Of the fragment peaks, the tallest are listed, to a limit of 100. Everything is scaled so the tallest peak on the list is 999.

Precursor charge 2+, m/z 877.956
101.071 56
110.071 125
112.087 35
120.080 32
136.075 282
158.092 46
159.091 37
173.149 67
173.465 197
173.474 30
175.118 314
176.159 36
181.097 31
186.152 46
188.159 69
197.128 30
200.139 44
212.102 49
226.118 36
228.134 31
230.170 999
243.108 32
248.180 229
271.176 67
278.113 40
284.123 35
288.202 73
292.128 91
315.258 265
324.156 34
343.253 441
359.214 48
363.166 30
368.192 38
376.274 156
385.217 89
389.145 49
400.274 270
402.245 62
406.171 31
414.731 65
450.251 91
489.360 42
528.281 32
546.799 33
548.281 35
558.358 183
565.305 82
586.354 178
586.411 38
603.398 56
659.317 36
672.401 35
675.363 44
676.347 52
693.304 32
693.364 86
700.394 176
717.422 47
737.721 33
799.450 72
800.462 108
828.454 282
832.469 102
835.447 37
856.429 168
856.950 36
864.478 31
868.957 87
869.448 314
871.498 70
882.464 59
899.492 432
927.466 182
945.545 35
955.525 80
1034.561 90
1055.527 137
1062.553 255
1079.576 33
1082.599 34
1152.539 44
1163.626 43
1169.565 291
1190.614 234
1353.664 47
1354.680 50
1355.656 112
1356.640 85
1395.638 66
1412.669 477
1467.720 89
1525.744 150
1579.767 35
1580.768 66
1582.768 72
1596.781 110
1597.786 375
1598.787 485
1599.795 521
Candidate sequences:
1) [TMT6plex]-LGWNQAYQYNLR	99%
PTMs: a TMT 6/10/11-plex tag on the N-terminus; Elemental formula: C78[13C]4H120N21[15N]O21; Calculated mass: 1753.9103 Da; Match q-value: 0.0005; Protein: Putative high mobility group protein (CTHT_0060550, G0SF24); Residues whose order the peaks leave open: none
Interpreted peaks:
230.170 → whole tag
1412.669 → y11
343.253 → b1
899.492 → b6
175.118 → y1
869.448 → precursor-NH3++
1169.565 → y9
136.075 → imm(Y)
828.454 → b5
400.274 → b2
315.258 → a1
1062.553 → b7
1190.614 → b8
558.358 → a3
927.466 → y7
586.354 → b3
700.394 → b4
856.429 → y6
1055.527 → y8
1355.656 → y10
800.462 → a5
292.128 → int YQ
1034.561 → a7
1467.720 → b10
385.217 → y3-NH3
868.957 → precursor-H2O++
693.364 → y5
565.305 → y4
288.202 → y2
871.498 → a6
271.176 → y2-NH3
1395.638 → y11-NH3
402.245 → y3
882.464 → b6-NH3
101.071 → imm(Q)
1353.664 → b9
158.092 → y1-NH3
1152.539 → y9-NH3
200.139 → int NL-CO
278.113 → int YN
159.091 → imm(W)
672.401 → a4
548.281 → y4-NH3
112.087 → imm(R-NH3)
243.108 → int NQ
406.171 → int QYN
228.134 → int NL
363.166 → int QAY

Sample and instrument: The origin of the sample is Thermochaetoides thermophila. Cleaved with trypsin. Acquired on Q Exactive Plus with HCD.